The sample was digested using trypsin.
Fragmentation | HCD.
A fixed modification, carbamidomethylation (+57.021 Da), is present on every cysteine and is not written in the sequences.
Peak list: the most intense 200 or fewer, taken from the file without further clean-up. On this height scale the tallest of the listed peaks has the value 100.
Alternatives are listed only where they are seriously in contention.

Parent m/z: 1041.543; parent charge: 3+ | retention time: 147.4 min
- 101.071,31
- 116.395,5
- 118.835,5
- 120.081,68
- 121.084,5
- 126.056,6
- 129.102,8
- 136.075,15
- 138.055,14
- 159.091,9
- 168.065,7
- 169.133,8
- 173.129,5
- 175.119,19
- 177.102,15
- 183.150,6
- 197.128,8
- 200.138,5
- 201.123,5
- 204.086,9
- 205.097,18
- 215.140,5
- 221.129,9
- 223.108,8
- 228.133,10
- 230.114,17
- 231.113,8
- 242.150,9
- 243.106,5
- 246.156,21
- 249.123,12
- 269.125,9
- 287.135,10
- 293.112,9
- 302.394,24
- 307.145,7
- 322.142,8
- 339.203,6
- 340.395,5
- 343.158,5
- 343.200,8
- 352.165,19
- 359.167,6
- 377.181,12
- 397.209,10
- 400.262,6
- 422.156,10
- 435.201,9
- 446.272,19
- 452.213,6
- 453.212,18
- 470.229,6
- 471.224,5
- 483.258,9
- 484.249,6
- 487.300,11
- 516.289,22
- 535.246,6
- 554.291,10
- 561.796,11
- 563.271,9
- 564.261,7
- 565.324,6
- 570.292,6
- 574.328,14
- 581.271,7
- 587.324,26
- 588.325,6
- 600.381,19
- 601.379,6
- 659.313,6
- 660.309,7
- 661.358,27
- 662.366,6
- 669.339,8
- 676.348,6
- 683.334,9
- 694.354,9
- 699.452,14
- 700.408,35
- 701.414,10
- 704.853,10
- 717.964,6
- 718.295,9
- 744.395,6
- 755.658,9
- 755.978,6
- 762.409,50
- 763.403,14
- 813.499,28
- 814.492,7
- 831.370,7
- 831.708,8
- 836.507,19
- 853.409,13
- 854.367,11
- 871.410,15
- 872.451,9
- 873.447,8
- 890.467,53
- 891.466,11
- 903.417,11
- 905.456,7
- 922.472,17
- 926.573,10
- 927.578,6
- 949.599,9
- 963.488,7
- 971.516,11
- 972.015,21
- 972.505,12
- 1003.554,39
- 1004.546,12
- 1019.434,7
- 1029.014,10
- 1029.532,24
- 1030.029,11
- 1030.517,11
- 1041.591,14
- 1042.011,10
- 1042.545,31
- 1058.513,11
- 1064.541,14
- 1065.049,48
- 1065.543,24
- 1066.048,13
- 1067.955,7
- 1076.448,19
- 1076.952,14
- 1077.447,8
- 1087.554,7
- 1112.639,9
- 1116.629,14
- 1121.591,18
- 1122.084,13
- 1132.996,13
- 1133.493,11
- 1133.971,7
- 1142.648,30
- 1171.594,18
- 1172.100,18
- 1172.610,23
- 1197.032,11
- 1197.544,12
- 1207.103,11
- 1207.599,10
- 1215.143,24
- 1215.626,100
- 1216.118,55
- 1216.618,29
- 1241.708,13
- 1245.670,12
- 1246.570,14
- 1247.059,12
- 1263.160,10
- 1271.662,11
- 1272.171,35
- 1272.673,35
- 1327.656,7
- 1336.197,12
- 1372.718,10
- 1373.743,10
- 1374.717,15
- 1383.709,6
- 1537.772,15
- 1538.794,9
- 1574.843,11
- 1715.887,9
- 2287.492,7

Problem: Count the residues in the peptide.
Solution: Residues: 27.

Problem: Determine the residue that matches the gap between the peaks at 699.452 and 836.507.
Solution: Subtraction gives 137.055, which matches the residue mass of histidine (H) (137.059).

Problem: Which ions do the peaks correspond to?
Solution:
120.08 → imm(F)
101.07 → imm(Q)
1215.14 → y21^2
1172.61 → y20^2 M+2
972.02 → y16^2 M+1
836.51 → y7
352.17 → b3
600.38 → y5
205.10 → b2
453.21 → b4
1172.10 → y20^2 M+1
1171.59 → y20^2
1537.77 → b14
136.08 → imm(Y)
177.10 → a2
1064.54 → y18^2
699.45 → y6
1241.71 → y10
972.51 → y16^2 M+2
377.18 → int FTQ
487.30 → y4
1271.66 → y22^2
971.52 → y16^2
1373.74 → y11 M+1
1372.72 → y11
1263.16 → y22-NH3^2
1029.01 → y17^2
563.27 → b5-H2O
435.20 → b4-H2O
1538.79 → b14 M+1
949.60 → y8
694.35 → b6
1112.64 → y9
343.20 → int TQI
129.10 → y1-H2O
581.27 → b5
601.38 → y5 M+1
676.35 → b6-H2O
359.17 → int FTQ-H2O
400.26 → y3
343.16 → int DVQ
471.22 → int VQEN
121.08 → imm(F) M+1

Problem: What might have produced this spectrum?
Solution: GFFTQISTLADVQENVMEYLHVLSRPK
Match confidence: secure, 99%
Not ruled out: none close

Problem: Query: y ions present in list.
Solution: y3, y4, y5, y6, y7, y8, y9, y10, y11, y16, y17, y18, y20, y21 and y22.

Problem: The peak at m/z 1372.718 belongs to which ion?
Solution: The identity of the m/z 1372.718 peak is y11: the last 11 residues (MEYLHVLSRPK), charge 1+.

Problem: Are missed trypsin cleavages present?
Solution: None present.